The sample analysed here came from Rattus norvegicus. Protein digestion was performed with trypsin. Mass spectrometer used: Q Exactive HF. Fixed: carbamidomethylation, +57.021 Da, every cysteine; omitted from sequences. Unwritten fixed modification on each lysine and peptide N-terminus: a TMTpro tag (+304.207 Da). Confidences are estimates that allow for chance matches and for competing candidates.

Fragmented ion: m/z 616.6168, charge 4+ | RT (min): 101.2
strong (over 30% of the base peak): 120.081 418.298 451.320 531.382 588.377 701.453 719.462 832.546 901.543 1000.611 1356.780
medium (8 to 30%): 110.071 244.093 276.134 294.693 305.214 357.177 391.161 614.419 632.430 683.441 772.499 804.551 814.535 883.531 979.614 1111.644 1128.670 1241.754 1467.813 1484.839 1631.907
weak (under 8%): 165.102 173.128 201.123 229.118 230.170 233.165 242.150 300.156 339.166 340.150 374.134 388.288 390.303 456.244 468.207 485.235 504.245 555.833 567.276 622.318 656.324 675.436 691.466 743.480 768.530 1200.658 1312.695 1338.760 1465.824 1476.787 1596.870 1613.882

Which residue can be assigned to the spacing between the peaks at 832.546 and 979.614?
The interval measures 147.068 and matches phenylalanine (F), residue mass 147.068.

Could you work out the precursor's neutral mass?
Mass (neutral) 2462.438 Da, computed as (m/z − 1.00728) × 4.

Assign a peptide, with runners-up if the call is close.
1) LLTSLFQDLQVEALHK - firm, 99%

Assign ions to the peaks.
110.07 H immonium | 120.08 F immonium | 173.13 internal SL-CO | 201.12 internal SL | 229.12 internal DL | 242.15 internal LQ | 244.09 internal QD | 276.13 internal FQ | 294.69 y2++ | 300.16 internal VEA | 305.21 whole tag | 357.18 internal QDL | 390.30 a1+ | 391.16 internal FQD | 418.30 b1+ | 451.32 y1+ | 456.24 internal DLQV | 485.24 internal QDLQ | 504.25 internal LFQD | 531.38 b2+ | 555.83 y7-H2O++ | 588.38 y2+ | 614.42 b3-H2O+ | 632.43 b3+ | 691.47 a4+ | 719.46 b4+ | 772.50 y4+ | 804.55 a5+ | 814.54 b5-H2O+ | 832.55 b5+ | 883.53 y5-H2O+ | 901.54 y5+ | 979.61 b6+ | 1000.61 y6+ | 1111.64 y7-NH3+ | 1128.67 y7+ | 1241.75 y8+ | 1338.76 y9-H2O+ | 1356.78 y9+ | 1467.81 y10-NH3+ | 1484.84 y10+ | 1613.88 y11-H2O+ | 1631.91 y11+

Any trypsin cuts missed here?
There are none.